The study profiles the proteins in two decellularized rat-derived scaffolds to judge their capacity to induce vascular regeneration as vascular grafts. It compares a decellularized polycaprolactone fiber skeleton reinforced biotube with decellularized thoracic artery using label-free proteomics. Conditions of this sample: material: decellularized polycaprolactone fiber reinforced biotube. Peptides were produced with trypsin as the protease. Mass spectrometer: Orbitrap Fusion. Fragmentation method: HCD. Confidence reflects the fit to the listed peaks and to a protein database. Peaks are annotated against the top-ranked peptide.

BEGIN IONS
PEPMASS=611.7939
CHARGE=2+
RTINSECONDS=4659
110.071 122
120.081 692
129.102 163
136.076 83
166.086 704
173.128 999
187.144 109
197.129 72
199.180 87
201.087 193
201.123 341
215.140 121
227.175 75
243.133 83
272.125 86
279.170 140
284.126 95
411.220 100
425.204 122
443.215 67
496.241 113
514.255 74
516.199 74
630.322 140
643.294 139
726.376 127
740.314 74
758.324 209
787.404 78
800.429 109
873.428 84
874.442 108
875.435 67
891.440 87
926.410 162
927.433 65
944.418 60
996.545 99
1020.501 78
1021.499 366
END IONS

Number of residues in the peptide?
Number of residues: 11.

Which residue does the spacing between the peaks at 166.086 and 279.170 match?
For a gap of 113.084, the match is leucine or isoleucine (L/I), with residue mass 113.084.

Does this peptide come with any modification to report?
No, none to report.

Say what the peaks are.
y1: 166.086
y2: 279.170
b2: 243.133
b4: 443.215
b5: 514.255
b6: 643.294
b7: 758.324
b9: 944.418
b4-H2O: 425.204
b5-H2O: 496.241
b7-H2O: 740.314
b9-H2O: 926.410
a2: 215.140
internal SI-CO: 173.128
internal AE: 201.087
internal SI: 201.123
internal AEA: 272.125
imm F: 120.081

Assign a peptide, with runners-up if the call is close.
ELAEAEDVSIF (confidence 99%)

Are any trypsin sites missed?
Zero.

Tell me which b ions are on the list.
b2, b4, b5, b6, b7 and b9.